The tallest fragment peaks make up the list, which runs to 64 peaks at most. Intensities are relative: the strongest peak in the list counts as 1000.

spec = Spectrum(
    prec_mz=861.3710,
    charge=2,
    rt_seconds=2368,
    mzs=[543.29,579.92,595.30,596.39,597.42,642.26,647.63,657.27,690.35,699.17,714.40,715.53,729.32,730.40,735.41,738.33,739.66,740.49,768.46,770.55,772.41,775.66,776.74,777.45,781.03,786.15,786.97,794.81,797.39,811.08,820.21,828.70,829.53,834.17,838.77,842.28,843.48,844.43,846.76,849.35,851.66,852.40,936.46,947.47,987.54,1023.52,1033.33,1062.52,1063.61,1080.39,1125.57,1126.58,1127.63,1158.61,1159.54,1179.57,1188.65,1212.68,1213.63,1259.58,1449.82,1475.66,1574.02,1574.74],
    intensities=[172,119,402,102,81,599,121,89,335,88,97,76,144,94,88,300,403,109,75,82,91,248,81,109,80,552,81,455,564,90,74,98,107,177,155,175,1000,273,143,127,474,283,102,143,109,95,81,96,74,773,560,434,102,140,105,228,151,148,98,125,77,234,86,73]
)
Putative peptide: NWNQVGSSNSNATDID - confident, 99%
PTMs: none
Calculated monoisotopic mass: 1720.7289 Da
Precursor error: -0.8 ppm
Bonds covered: 9 of 15
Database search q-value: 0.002
Cleavage: one end was not made by the enzyme
Residues whose order the peaks leave open: N1-Q4, S10-N11, T13-D14, I15-D16
Peak assignments: 543.29 b4+; 642.26 b5+; 699.17 b6+; 735.41 y7+; 768.46 b7-H2O+; 786.15 b7+; 786.97 b7+ M+1; 849.35 y8+; 852.40 precursor-H2O++; 936.46 y9+; 987.54 b9+; 1023.52 y10+; 1062.52 y11-H2O+; 1080.39 y11+; 1179.57 y12+; 1188.65 b11+; 1259.58 b12+; 1475.66 b14+

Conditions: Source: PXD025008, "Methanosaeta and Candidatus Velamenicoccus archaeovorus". Recorded for this sample: run type: fraction series; organism: Methanosaeta and Candidatus Velamenicoccus archaeovorus (enrichment culture); material: cells; medium: methanogenic medium with limonene as carbon source; fraction: gel slice 10. Protein digestion was performed with trypsin. Tandem mass spectra were obtained on LTQ Orbitrap Velos by means of CID fragmentation. Expect fragment mass errors of up to 0.5 m/z.